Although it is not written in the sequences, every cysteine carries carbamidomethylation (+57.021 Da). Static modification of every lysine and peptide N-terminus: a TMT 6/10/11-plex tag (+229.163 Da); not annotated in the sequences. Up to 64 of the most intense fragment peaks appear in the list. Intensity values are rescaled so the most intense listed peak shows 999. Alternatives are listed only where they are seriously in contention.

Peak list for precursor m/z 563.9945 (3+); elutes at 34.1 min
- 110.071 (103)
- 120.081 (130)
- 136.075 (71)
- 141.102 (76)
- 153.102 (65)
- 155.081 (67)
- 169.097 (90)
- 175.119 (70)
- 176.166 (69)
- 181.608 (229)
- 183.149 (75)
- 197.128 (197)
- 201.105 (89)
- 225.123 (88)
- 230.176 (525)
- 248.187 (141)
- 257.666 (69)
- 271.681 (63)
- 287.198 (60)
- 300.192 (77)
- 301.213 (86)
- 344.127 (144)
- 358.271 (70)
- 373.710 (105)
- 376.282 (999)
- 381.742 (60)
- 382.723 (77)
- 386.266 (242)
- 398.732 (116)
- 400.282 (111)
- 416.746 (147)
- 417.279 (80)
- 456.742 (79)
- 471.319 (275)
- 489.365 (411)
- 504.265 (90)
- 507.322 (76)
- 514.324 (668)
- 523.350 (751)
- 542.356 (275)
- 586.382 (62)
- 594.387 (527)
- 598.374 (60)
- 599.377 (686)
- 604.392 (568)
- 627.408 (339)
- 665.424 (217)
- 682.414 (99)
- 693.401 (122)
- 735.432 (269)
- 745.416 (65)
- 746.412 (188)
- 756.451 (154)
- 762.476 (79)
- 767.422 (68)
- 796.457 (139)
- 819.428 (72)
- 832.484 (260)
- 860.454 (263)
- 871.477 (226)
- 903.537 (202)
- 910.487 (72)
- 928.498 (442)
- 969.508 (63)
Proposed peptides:
1) GVQLEDGPAAFK [high]
Mods: only the fixed ones
Formula: C71[13C]8H126N16[15N]2O22
Theoretical neutral mass: 1688.9503 Da
Error: +6.7 ppm
Explained intensity: 41%
Backbone bonds with an ion: 11 of 11
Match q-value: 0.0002
Species: Escherichia coli
Order taken from the database: none
Interpreted peaks: imm(F) 120.08, b1 287.20, a2 358.27, y1 376.28, y5++ 381.74, b2 386.27, b3 514.32, y2 523.35, y3 594.39, b4 627.41, y4 665.42, y11-H2O++ 693.40, b5 756.45, y5 762.48, b6 871.48, b7-H2O 910.49, b7 928.50
Likely also present: AVAAGMNPM[Oxidation]DLK [z=3] - b2 400.28, b3 471.32, y2 489.37, b4 542.36, b5 599.38, y3 604.39

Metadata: The specimen is from Escherichia coli. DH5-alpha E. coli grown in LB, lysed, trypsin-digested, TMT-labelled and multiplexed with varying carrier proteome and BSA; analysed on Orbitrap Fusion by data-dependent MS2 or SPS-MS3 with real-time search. Conditions of this sample: strain: DH5-alpha; material: cell lysate digest; medium: LB broth. Proteolytic enzyme: trypsin. Which instrument and fragmentation? Orbitrap Fusion and HCD.